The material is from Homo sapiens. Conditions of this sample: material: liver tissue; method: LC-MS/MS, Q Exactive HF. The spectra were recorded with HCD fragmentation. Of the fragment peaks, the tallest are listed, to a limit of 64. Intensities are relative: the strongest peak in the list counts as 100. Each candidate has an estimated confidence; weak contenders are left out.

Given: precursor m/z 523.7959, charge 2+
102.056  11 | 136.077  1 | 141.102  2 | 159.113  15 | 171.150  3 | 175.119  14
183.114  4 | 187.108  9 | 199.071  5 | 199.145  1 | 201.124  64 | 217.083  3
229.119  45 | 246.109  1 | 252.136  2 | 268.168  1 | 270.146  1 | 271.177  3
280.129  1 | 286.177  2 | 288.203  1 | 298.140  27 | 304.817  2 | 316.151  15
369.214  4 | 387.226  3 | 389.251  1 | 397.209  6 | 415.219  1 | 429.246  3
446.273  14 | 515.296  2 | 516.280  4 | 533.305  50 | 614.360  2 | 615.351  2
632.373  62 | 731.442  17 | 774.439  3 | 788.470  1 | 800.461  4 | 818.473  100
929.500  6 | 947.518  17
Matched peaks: y1 +R 175.119, y2 +L 288.203, y3 +T 389.251, y4 +G 446.273, y5 +S 533.305, y6 +V 632.373, y7 +V 731.442, y8 +S 818.473, y9 +E 947.518, b2 +VE 229.119, b3 +S 316.151, b4 +V 415.219, y2-NH3 271.177, y4-NH3 429.246, y5-H2O 515.296, y5-NH3 516.280, y6-H2O 614.360, y6-NH3 615.351, y8-H2O 800.461, y9-H2O 929.500, b3-H2O 298.140, b4-H2O 397.209, a2 201.124, a4 387.226, int SV-CO 159.113, int VV-CO 171.150, int SV 187.108, int ES-H2O 199.071, int VV 199.145, int ES 217.083, int SGT 246.109, int SVV-H2O 268.168, int SVV 286.177, immonium E 102.056
Proposed peptide: VESVVSGTLR
Conf.: 0.99
Elemental formula: C44H79N13O16; Precursor error: +0.5 ppm; Explained intensity: 96%; Bonds covered: 9 of 9; Protein: Delta-1-pyrroline-5-carboxylate dehydrogenase, mitochondrial (ALDH4A1, P30038); Residues: 329-338; Species: Homo sapiens; Order not fixed by the main ion series: none